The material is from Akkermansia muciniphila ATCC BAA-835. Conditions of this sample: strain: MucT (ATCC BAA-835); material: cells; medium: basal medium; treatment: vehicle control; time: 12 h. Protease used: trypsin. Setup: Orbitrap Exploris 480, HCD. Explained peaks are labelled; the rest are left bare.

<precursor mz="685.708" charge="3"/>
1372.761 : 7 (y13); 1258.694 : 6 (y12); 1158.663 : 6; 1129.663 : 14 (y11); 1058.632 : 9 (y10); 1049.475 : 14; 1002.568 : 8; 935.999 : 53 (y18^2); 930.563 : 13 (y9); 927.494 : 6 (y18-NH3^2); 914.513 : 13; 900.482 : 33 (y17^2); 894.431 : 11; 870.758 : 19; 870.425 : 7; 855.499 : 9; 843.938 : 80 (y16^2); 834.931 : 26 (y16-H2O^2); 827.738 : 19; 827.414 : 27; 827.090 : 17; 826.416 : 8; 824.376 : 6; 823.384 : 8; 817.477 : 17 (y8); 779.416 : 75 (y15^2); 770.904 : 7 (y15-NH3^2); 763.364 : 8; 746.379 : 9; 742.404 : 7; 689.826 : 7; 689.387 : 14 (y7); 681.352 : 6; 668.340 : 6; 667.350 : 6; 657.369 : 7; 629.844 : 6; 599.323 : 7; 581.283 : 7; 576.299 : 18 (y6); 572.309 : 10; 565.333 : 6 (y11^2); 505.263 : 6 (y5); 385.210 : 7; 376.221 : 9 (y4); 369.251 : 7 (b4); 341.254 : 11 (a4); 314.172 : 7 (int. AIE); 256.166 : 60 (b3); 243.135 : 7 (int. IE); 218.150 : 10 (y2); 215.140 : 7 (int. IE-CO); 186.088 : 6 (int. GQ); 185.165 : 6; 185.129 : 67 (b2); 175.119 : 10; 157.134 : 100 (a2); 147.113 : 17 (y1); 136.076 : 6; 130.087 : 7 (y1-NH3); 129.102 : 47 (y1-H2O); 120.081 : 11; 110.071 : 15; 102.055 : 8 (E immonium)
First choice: AIAIEGQNEAQIKIAESAAK
Probability correct: 99%
Modifications: none; Elemental formula: C88H151N25O31; Explained intensity: 71%; Backbone bonds with an ion: 16 of 19; Source protein: Band 7 protein (Amuc_0578, B2UPD8); Residues: 231-250; Neutral mass: 2054.102 Da